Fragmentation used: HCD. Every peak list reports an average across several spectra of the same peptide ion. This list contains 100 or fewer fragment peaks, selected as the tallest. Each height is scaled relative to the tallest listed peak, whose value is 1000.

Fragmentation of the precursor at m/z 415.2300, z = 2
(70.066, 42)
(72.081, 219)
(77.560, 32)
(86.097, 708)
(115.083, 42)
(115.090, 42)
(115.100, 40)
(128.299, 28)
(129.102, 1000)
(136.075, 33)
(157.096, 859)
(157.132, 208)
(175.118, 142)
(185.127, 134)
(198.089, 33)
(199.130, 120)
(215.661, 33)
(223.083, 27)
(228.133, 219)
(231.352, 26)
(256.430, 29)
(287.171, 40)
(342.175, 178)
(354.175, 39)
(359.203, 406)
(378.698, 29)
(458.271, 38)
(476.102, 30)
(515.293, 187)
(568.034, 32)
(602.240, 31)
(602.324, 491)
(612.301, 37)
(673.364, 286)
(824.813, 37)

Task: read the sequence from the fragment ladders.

In neutral form, the 2+ precursor at m/z 415.2300 has a mass of 828.445 Da.

From a start of water plus a proton (19.018), the y ions read from the C-terminal end:
y1 175.118: +156.100 = R
y3 359.203: +184.085 = a gap that fits P + S (order open)
y4 458.271: +99.068 = V
y5 515.293: +57.022 = G
y6 602.324: +87.031 = S
y7 673.364: +71.040 = A
From: last y ion; to: whole peptide (MH+); difference: 156.09 = a gap that fits R, or G + V (order open)

b ions: N-terminus first, starting mass one proton (1.007):
b? 157.096: +156.089 = a gap that fits R, or G + V (order open)
b? 228.133: +71.037 = A

Result: (156.089 Da)ASGV(184.085 Da)R, incomplete where a mass is shown.

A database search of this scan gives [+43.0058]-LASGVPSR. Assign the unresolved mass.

[+43.0058]-L weighs 156.090, for the gap of 156.089.
PS weighs 184.085, for the gap of 184.085.
Its calculated mass is 828.445 Da, and the precursor gives 828.445.

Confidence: confident, 99%
Explained peaks:
- 175.118: y1
- 359.203: y3
- 458.271: y4
- 515.293: y5
- 602.324: y6
- 673.364: y7
- 157.096: b1
- 228.133: b2
- 342.175: y3-NH3
- 354.175: b4-H2O
- 129.102: a1
- 287.171: a3
- 70.066: imm(P)
- 72.081: imm(V)
- 86.097: imm(L/I)